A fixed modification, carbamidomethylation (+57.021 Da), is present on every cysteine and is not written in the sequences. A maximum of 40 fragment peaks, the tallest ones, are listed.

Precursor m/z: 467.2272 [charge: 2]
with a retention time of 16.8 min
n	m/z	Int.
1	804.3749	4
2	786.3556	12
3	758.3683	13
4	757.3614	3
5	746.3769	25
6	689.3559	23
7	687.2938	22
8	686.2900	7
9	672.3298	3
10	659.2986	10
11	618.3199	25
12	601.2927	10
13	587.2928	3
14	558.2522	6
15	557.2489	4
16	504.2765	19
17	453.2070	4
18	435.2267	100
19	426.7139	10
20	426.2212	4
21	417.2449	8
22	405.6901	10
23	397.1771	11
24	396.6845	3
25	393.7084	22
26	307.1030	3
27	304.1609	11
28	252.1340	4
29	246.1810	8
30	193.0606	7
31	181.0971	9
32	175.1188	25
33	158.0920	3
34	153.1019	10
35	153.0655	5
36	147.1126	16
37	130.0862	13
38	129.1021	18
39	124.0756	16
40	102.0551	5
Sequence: (+42.01)-MAAGGSGVGGK
Posterior probability: 0.99
Other contenders: -
Modified residues: acetylation on the N-terminus
Theoretical neutral mass: 932.4386 Da
Precursor mass error: +1.4 ppm
Intensity explained: 26%
Cleavages seen: 5 of 10
Interpreted peaks: y1 at 147.1126; y5 at 417.2449; y6 at 504.2765; y8 at 618.3199; y9 at 689.3559; y1-H2O at 129.1021; y1-NH3 at 130.0862; y8-NH3 at 601.2927; y9-NH3 at 672.3298

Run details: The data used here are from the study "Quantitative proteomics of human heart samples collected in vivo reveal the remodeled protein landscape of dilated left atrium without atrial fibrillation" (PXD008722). Organism of origin: Homo sapiens. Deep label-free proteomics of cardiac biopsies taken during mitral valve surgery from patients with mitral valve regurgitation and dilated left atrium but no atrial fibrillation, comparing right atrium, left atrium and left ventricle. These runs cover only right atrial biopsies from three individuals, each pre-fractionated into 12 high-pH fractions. The sample was digested using trypsin. Peptides were fragmented with HCD and the spectra were recorded on Q Exactive.